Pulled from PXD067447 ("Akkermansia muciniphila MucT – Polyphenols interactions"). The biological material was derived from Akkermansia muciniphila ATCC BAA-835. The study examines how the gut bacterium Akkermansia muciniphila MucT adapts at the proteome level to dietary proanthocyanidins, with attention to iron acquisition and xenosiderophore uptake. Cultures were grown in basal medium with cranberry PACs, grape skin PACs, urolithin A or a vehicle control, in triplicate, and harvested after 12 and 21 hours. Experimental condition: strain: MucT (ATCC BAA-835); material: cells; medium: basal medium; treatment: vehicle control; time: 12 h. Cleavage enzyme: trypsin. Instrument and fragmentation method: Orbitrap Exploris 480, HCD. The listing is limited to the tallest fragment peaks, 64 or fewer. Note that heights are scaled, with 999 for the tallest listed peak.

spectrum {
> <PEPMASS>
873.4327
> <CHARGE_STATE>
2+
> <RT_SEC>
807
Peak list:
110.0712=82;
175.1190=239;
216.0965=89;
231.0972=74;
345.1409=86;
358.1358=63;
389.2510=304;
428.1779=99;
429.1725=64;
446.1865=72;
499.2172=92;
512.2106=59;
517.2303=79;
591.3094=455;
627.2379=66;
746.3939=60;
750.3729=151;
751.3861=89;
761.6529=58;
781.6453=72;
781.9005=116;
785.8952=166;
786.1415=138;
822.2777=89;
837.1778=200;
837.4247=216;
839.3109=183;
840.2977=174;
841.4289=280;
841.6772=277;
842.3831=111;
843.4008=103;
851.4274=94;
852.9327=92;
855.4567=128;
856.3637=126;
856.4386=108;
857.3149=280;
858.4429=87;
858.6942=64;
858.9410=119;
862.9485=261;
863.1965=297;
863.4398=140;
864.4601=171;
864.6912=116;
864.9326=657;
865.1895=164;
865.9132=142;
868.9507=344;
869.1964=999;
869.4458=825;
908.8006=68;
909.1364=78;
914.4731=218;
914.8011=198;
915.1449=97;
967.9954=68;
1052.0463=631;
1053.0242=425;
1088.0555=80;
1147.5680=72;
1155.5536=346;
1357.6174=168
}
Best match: FASHRNEVVDSDTLR, probability 90%
Chemical formula: C73H116N24O26
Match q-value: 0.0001
Protein match: Methylmalonyl-CoA carboxytransferase (Amuc_2034, B2UP73)
Protein positions: 280-294
Measured neutral mass: 1744.851 Da
Labelled peaks:
ion	m/z
y5	591.31
b10	1155.55
y3	389.25
y1	175.12
b12	1357.62
b7	842.38
imm. H	110.07
y10	1147.57